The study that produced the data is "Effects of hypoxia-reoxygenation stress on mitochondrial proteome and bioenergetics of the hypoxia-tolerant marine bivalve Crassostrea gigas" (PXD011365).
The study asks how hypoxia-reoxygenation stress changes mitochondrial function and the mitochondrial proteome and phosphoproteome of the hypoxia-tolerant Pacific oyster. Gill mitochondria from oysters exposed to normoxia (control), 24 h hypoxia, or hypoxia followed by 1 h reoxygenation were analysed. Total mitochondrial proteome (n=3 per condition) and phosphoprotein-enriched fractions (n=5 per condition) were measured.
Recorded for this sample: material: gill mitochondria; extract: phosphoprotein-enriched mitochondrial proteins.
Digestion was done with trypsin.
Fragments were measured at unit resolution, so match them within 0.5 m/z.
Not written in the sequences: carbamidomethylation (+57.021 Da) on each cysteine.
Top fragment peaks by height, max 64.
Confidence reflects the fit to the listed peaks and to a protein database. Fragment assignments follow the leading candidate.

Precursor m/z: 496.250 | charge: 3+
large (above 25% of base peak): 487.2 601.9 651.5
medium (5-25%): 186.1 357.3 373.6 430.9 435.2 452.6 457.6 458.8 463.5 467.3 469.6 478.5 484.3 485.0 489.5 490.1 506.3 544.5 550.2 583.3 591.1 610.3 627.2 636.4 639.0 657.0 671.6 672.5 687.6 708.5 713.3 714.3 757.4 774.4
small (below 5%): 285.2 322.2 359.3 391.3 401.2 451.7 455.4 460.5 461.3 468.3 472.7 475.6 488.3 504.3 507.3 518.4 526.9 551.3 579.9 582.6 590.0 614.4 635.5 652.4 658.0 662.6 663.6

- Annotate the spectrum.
  322.2 is y2 +M(+15.99)R | 435.2 is y3 +L | 550.2 is y4 +D | 713.3 is y5 +Y | 430.9 is y6²⁺ +F | 601.9 is y9²⁺ +DKV | 651.5 is y10²⁺ +V | 708.5 is y11²⁺ +N | 186.1 is b2 +AN | 285.2 is b3 +V | 627.2 is b6 +DKV | 774.4 is b7 +F | 657.0 is b11²⁺ | 357.3 is y5²⁺ or y8-H2O³⁺ | 551.3 is y4 M+1 | 714.3 is y5 M+1

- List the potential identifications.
  1. ANVDKVFYDLM(+15.99)R (99%)

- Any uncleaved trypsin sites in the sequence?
  The sequence shows 1: after K5.

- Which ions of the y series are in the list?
  y2, y3, y4, y5, y6, y9, y10 and y11.